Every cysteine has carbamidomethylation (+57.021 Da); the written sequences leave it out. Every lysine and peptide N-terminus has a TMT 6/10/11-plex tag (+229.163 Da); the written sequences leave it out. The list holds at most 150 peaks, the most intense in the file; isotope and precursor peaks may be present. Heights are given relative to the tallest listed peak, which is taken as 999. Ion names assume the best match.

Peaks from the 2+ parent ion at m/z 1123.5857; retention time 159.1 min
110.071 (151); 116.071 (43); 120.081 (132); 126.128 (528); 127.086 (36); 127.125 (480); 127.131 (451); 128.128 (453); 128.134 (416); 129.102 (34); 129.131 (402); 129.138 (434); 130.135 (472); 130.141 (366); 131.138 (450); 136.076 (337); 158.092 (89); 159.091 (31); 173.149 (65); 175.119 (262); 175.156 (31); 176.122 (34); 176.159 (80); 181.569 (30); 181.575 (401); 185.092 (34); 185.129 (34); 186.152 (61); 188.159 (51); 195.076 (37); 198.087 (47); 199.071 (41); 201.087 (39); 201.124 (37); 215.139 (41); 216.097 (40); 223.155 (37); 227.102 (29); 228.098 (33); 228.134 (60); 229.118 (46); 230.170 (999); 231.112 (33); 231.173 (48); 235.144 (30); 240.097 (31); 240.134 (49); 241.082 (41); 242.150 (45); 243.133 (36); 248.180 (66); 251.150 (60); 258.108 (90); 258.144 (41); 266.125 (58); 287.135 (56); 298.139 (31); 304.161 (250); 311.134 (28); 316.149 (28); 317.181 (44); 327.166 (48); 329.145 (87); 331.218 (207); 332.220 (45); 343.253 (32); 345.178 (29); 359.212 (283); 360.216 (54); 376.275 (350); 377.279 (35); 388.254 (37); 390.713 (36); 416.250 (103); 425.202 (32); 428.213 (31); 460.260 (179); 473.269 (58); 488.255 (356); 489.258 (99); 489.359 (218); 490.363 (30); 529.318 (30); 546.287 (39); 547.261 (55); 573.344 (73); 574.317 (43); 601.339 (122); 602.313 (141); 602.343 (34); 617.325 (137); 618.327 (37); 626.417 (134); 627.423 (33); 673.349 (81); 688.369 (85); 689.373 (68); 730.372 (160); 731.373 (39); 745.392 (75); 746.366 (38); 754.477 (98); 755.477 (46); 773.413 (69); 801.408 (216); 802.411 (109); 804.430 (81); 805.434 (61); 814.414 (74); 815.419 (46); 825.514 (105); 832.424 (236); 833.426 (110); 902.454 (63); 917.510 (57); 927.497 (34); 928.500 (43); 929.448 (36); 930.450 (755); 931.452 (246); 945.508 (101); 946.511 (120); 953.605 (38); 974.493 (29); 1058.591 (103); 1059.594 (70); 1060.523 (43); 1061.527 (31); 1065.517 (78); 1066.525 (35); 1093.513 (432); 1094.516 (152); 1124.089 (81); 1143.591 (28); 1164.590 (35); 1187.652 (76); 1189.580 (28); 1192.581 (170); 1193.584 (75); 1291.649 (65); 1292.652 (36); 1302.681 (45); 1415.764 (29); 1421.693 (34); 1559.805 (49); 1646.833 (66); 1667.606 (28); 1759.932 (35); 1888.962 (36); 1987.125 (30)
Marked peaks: 230.170 (intact tag) | 126.128 (reporter ion) | 127.125 (reporter ion) | 130.135 (reporter ion) | 128.128 (reporter ion) | 127.131 (reporter ion) | 131.138 (reporter ion) | 129.138 (reporter ion) | 128.134 (reporter ion) | 129.131 (reporter ion) | 130.141 (reporter ion) | 488.255 (b(2)) | 359.212 (b(1)) | 175.119 (y(1)) | 304.161 (y(2)) | 832.424 (b(6)) | 331.218 (a(1)) | 460.260 (a(2)) | 617.325 (y(5)) | 601.339 (b(3)) | 946.511 (b(7) 13C) | 833.426 (b(6) 13C) | 1058.591 (b(8)) | 945.508 (b(7)) | 489.258 (b(2) 13C) | 158.092 (y(1)-NH3) | 329.145 (int QEA) | 688.369 (b(4)) | 804.430 (a(6)) | 745.392 (b(5)) | 814.414 (b(6)-H2O) | 573.344 (a(3)) | 1059.594 (b(8) 13C) | 689.373 (b(4) 13C) | 805.434 (a(6) 13C) | 917.510 (a(7)) | 287.135 (y(2)-NH3) | 360.216 (b(1) 13C) | 240.134 (int LSG-H2O) | 231.173 (intact tag 13C) | 815.419 (b(6)-H2O 13C) | 332.220 (a(1) 13C) | 1060.523 (y(9)) | 258.144 (int LSG) | 546.287 (y(4)) | 746.366 (y(6)) | 618.327 (y(5) 13C) | 602.343 (b(3) 13C) | 176.122 (y(1) 13C) | 927.497 (b(7)-H2O) | 428.213 (int VQEA) | 1061.527 (y(9) 13C) | 345.178 (int LSGS) | 311.134 (int QEA-H2O)
Likeliest peptide: EELSGSLLQSVQEALEER, 99%
PTMs: only the fixed ones; Molecular formula: C92[13C]4H161N24[15N]O36; Mass error: -3.2 ppm; Bonds covered: 14 of 17; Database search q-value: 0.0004; Source protein: Mitogen-activated protein kinase kinase kinase kinase 2 (Map4k2, Q61161); Residues: 362-379; Precursor neutral mass: 2245.157 Da; Stretches of unproven order: S10-Q12, L15-E16

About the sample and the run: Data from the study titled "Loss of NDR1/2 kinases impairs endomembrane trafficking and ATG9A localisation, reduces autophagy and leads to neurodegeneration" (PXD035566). The sample analysed here came from Mus musculus. Sample conditions: strain: C57BL/6J background; material: hippocampus; time: postnatal day 20; extract: total proteome (phospho-enrichment flow-through), high-pH reversed-phase fraction; tmt mix: 5 control and 5 Ndr1/2 double knockout hippocampi; fraction: high-pH fraction 4. Digestion enzyme: trypsin. Fragmentation: HCD; instrument: Orbitrap Eclipse.